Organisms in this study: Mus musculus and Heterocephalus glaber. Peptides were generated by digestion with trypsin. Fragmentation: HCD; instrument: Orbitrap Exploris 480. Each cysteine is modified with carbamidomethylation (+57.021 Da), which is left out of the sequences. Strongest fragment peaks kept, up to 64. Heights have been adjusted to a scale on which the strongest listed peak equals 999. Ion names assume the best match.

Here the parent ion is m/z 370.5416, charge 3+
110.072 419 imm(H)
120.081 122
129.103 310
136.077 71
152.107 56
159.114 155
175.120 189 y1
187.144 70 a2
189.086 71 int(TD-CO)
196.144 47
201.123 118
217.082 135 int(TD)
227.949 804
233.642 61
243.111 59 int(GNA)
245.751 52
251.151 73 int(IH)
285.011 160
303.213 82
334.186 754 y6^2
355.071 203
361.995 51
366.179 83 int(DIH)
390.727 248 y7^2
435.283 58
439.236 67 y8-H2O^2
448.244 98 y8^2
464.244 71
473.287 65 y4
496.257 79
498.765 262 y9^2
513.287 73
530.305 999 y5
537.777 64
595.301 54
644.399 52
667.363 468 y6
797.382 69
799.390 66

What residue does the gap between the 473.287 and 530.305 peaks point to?
Gap: 57.018 | Match: glycine (G) | Residue mass: 57.021

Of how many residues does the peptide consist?
Peptide length = 10 residues.

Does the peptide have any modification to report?
No modification to report.

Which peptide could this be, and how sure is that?
1) LTDIHGNALR (near certain)